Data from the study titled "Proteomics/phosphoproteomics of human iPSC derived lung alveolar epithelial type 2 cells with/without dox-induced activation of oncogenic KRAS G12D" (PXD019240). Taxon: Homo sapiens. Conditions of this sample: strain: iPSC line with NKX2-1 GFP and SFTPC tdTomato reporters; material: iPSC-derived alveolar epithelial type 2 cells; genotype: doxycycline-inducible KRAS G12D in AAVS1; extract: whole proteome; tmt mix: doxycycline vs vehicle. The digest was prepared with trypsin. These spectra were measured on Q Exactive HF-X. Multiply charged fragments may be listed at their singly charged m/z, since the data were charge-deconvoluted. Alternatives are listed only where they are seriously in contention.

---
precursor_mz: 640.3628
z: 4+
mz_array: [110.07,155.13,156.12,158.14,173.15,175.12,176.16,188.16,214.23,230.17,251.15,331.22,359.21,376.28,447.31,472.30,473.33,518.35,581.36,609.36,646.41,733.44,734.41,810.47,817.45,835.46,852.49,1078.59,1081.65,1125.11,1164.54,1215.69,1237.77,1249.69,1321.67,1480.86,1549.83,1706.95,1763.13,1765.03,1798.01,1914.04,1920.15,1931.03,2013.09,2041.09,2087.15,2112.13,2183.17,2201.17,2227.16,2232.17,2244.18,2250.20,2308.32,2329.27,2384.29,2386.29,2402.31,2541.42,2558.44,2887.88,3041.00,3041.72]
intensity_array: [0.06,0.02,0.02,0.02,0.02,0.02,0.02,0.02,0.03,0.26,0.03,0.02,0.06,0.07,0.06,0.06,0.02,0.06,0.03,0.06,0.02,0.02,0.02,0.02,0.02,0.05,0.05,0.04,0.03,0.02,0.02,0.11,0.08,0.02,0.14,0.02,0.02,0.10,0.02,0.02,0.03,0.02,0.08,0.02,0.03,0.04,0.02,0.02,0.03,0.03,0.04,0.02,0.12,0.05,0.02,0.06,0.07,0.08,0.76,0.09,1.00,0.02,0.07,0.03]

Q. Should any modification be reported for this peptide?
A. Yes. Reportable: a TMT 6/10/11-plex tag on the N-terminus, a TMT 6/10/11-plex tag on K10 and a TMT 6/10/11-plex tag on K16.

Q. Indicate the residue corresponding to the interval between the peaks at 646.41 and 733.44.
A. The spacing comes out at 87.03. That corresponds to serine (S), residue mass 87.03.

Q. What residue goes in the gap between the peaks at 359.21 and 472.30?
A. Here the gap is 113.09, a match for leucine or isoleucine (L/I) with its residue mass of 113.08.

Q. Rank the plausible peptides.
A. [+229.1629]-ELHSRPEQDK[+229.1629]FSQAAK[+229.1629] (prob. 0.99)

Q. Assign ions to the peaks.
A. immonium H 110.07, whole tag 230.17, a1 331.22, b1 359.21, y1 376.28, y2 447.31, b2 472.30, y3 518.35, a3 581.36, b3 609.36, y4 646.41, y5 733.44, b5-NH3 835.46, b5 852.49, b7 1078.59, y7 1237.77, b9 1321.67, y9 1480.86, y11 1706.95, a13 2013.09, b13 2041.09, y14 2087.15, b14 2112.13, b15 2183.17, p 2558.44

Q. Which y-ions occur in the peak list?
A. y1, y2, y3, y4, y5, y7, y9, y11 and y14.

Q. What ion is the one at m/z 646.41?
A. Assignment for m/z 646.41: y4, i.e. the last 4 residues (QAAK), charge 1+.

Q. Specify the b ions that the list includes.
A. b1, b2, b3, b5, b7, b9, b13, b14 and b15.

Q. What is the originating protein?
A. Dynactin subunit 2 (DCTN2, Q13561), residues 208 to 223.